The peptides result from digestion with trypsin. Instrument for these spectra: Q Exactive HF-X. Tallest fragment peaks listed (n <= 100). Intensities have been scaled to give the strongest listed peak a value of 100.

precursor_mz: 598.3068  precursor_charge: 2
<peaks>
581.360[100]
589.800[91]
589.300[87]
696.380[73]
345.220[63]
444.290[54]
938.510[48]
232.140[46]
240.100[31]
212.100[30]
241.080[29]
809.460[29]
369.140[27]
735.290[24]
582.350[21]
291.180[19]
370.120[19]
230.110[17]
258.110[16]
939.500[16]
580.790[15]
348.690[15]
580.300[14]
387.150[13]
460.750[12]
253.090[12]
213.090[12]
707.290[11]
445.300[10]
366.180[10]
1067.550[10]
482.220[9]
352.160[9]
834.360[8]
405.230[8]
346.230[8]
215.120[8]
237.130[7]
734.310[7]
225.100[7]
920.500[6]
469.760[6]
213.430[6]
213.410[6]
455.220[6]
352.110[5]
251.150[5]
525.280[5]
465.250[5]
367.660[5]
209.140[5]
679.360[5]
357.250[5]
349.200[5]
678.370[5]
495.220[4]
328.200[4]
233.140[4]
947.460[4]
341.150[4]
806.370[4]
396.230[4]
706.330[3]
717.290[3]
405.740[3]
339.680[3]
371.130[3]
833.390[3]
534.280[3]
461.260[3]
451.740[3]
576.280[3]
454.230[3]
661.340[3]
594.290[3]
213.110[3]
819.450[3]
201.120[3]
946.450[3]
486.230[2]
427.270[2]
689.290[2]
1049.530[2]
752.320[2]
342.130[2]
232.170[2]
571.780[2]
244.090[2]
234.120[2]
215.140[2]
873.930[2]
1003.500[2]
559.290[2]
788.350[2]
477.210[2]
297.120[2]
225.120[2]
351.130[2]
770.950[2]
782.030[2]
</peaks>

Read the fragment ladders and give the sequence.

Precursor m/z = 598.3068, charge = 2+, neutral mass = 1194.599 Da.

y ions in order from the C-terminus, measured from water plus a proton (19.018):
y2 232.140: +213.122 = a gap (could be G + R, or N + V, in either order)
y3 345.220: +113.080 = L/I
y4 444.290: +99.070 = V
y5 581.360: +137.070 = H
y6 696.380: +115.020 = D
y7 809.460: +113.080 = L/I
y8 938.510: +129.050 = E
y9 1067.550: +129.040 = E
How far from the last y ion to MH+? 128.06 = Q

b-ion series, N-terminus onward, starting at 1.007 (a proton):
b2 258.110: +257.103 = a gap (could be A + W, or E + Q, in either order)
b3 387.150: +129.040 = E
b ion 752.320: +365.170 = a gap of unknown composition

These steps get as far as QEELDHVL[213.122 Da], leaving the gaps open. Read L as L or I.

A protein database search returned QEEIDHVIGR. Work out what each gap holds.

GR weighs 213.123, for the gap of 213.122.
The whole peptide comes to 1194.599 Da, against 1194.599 measured.

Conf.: very strong
Labelled peaks: 232.140 [y2], 345.220 [y3], 444.290 [y4], 581.360 [y5], 291.180 [y5²⁺], 696.380 [y6], 348.690 [y6²⁺], 809.460 [y7], 405.230 [y7²⁺], 938.510 [y8], 469.760 [y8²⁺], 1067.550 [y9], 534.280 [y9²⁺], 258.110 [b2], 387.150 [b3], 752.320 [b6], 328.200 [y3-NH3], 427.270 [y4-NH3], 678.370 [y6-H2O], 679.360 [y6-NH3], 396.230 [y7-H2O²⁺], 920.500 [y8-H2O], 460.750 [y8-H2O²⁺], 1049.530 [y9-H2O], 525.280 [y9-H2O²⁺], 240.100 [b2-H2O], 241.080 [b2-NH3], 369.140 [b3-H2O], 370.120 [b3-NH3], 482.220 [b4-H2O], 734.310 [b6-H2O], 735.290 [b6-NH3], 367.660 [b6-H2O²⁺], 833.390 [b7-H2O], 834.360 [b7-NH3], 946.450 [b8-H2O], 947.460 [b8-NH3], 1003.500 [b9-H2O], 230.110 [a2], 589.300 [parent-H2O²⁺], 589.800 [parent-NH3²⁺], 352.160 [int DHV], 366.180 [int IDH], 495.220 [int EIDH]